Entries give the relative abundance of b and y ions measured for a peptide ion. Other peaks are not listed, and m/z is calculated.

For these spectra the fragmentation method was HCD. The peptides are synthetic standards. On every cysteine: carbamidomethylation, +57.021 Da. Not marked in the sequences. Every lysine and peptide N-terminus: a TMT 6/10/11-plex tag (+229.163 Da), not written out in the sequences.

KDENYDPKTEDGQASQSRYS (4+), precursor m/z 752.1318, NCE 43
(269.113,60) = y2
(294.218,40) = b1++
(351.731,490) = b2++
(416.252,130) = b3++
(425.214,30) = y3
(473.274,190) = b4++
(512.246,50) = y4
(554.806,60) = b5++
(559.985,50) = b8+++
(587.428,40) = b1
(593.668,30) = b9+++
(612.319,1000) = b6++
(636.682,40) = b10+++
(640.305,50) = y5
(675.024,140) = b11+++
(694.032,50) = b12+++
(702.455,80) = b2
(727.337,110) = y6
(736.718,90) = b13+++
(760.397,30) = b14+++
(789.407,30) = b15+++
(798.374,110) = y7
(843.418,10) = y13++
(861.104,20) = b17+++
(891.945,450) = y14++
(926.433,60) = y8
(945.541,30) = b4
(983.454,450) = y9
(1012.033,20) = b11++
(1098.481,80) = y10
(1108.604,20) = b5
(1223.631,140) = b6
(1227.524,50) = y11
(1328.571,60) = y12

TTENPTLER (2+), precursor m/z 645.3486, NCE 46
(175.119,1000) = y1
(304.162,190) = y2
(331.218,200) = b1
(417.246,80) = y3
(432.266,200) = b2
(518.293,20) = y4
(561.308,540) = b3
(615.346,210) = y5
(675.351,840) = b4
(729.389,170) = y6
(772.404,70) = b5
(858.432,40) = y7
(873.452,80) = b6
(959.479,70) = y8
(986.536,10) = b7

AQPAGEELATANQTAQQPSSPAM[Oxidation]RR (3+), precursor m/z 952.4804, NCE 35
(175.119,278) = y1
(301.207,556) = b1
(331.220,56) = y2
(429.266,1000) = b2
(597.356,111) = b4
(654.377,56) = b5
(783.420,167) = b6
(912.462,500) = b7
(917.462,111) = y8
(1025.547,222) = b8
(1096.584,222) = b9
(1165.561,56) = y22++
(1173.579,111) = y10
(1197.631,167) = b10
(1214.088,167) = y23++
(1268.668,111) = b11
(1341.161,56) = b24++
(1382.711,56) = b12

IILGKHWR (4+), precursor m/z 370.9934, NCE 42
(175.119,310) = y1
(249.632,90) = y3++
(343.254,1000) = b1
(361.198,270) = y2
(428.261,20) = y4++
(456.338,300) = b2
(456.772,150) = y5++
(492.355,10) = b5++
(498.257,70) = y3
(513.314,60) = y6++
(569.422,20) = b3
(626.444,10) = b4

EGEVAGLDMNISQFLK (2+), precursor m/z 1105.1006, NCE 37
(359.213,300) = b1
(376.276,1000) = y1
(416.234,140) = b2
(489.360,310) = y2
(545.277,970) = b3
(636.428,270) = y3
(644.345,500) = b4
(715.382,370) = b5
(764.487,120) = y4
(772.404,380) = b6
(851.519,340) = y5
(885.488,170) = b7
(964.603,80) = y6
(1000.515,610) = b8
(1078.646,70) = y7
(1131.555,140) = b9
(1209.686,120) = y8
(1245.598,280) = b10
(1324.713,110) = y9
(1358.682,140) = b11
(1437.797,20) = y10
(1445.714,30) = b12
(1494.819,60) = y11
(1565.856,60) = y12
(1573.773,40) = b13
(1664.924,30) = y13
(1720.841,20) = b14
(1850.988,20) = y15